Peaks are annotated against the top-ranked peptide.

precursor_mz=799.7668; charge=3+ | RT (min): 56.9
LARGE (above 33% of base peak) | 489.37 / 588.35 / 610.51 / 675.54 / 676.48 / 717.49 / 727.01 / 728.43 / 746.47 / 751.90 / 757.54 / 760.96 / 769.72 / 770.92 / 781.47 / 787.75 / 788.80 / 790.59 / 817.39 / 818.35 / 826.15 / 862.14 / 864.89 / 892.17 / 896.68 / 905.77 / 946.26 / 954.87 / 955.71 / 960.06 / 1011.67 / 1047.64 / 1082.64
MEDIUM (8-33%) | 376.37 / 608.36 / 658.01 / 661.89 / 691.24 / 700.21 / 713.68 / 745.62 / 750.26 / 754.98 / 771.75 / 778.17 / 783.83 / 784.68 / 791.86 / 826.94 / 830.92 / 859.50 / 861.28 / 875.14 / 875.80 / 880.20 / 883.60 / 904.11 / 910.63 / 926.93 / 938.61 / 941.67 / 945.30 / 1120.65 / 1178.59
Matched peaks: 376.37 y1, 489.37 y2, 588.35 y3, 608.36 y15 3+, 610.51 b9 2+, 675.54 y4, 676.48 y4 M+1, 746.47 y5, 769.72 b12 2+, 791.86 y12 2+, 859.50 y6, 862.14 b14 2+, 883.60 y14 2+, 954.87 b16 2+, 1011.67 b17 2+, 1047.64 y8, 1178.59 y9
Proposed peptide: (+229.16)-ESEGALHEHMTSLASVLK(+229.16)
How sure: 0.98
Mods: a TMT 6/10/11-plex tag on the N-terminus and a TMT 6/10/11-plex tag on K18
Chemical formula: C98[13C]8H175N25[15N]2O33S
Theoretical neutral mass: 2396.2775 Da
Intensity explained: 31%
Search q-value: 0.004
Organism: Mus musculus
Observed mass: 2396.279 Da
Residues whose order the peaks leave open: E1-E3, A5-L6, H7-H9, T11-S12

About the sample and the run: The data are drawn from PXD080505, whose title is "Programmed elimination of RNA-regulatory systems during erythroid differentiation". The study covers Homo sapiens and Mus musculus. Conditions of this sample: material: sorted blood reticulocytes; method: TMT multiplexed, SPS-MS3 with FAIMS; fraction: BPRP fraction 08. Peptides were produced with trypsin as the protease. Fragmentation was carried out by CID. Low-resolution MS/MS; allow 0.5 m/z on fragment masses.